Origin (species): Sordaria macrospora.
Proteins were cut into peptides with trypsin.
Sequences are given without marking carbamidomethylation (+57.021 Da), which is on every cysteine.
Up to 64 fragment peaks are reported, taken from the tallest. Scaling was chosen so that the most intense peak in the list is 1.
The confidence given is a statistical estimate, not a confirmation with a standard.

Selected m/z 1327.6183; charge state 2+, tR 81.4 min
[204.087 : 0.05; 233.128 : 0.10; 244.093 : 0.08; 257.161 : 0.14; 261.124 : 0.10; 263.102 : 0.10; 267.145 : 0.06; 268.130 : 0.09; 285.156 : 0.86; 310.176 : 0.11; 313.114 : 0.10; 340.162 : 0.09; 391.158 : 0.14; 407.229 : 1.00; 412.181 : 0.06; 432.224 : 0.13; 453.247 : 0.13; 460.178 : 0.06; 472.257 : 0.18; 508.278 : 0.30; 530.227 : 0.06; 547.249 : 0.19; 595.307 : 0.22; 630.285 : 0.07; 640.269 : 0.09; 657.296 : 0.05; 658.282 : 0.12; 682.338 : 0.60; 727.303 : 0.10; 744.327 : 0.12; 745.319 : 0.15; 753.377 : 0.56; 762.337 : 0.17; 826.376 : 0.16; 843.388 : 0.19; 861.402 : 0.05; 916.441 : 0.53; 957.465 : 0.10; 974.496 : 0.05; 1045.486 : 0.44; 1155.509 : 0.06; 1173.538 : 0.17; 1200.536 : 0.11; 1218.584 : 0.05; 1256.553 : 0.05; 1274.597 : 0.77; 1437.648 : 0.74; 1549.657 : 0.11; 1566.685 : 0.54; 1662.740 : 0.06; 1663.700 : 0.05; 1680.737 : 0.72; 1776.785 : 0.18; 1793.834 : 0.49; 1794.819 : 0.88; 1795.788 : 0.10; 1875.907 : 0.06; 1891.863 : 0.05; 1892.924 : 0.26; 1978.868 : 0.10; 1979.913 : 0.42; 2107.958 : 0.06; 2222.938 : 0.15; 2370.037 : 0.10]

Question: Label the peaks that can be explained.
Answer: 310.18 [y2]; 407.23 [y3]; 508.28 [y4]; 595.31 [y5]; 682.34 [y6]; 753.38 [y7]; 916.44 [y8]; 1045.49 [y9]; 1173.54 [y10]; 1274.60 [y11]; 1437.65 [y12]; 1566.69 [y13]; 1680.74 [y14]; 1793.83 [y15]; 1979.91 [y17]; 2107.96 [y18]; 2370.04 [y20]; 285.16 [b3]; 432.22 [b4]; 547.25 [b5]; 762.34 [b7]; 861.40 [b8]; 974.50 [b9]; 1155.51 [y10-H2O]; 1549.66 [y13-NH3]; 1662.74 [y14-H2O]; 1663.70 [y14-NH3]; 1776.79 [y15-NH3]; 267.15 [b3-H2O]; 268.13 [b3-NH3]; 530.23 [b5-NH3]; 657.30 [b6-H2O]; 658.28 [b6-NH3]; 744.33 [b7-H2O]; 745.32 [b7-NH3]; 843.39 [b8-H2O]; 957.47 [b9-NH3]; 1200.54 [b11-NH3]; 257.16 [a3]; 233.13 [internal PY-CO]; 244.09 [internal DQ]; 261.12 [internal PY]; 263.10 [internal FD]; 391.16 [internal FDQ]

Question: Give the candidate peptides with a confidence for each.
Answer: NGLFDQSVLNEYTQEYASSTPYK
Assignment confidence: confident

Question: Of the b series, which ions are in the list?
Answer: b3, b4, b5, b7, b8 and b9.

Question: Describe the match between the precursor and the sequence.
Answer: Calculated m/z: 1327.6165; error: +1.4 ppm.

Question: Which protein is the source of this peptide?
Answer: uS12 prolyl 3,4-dihydroxylase (SMACR_00456, A0A8S8ZSL8), residues 39 to 61.

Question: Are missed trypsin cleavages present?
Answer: None.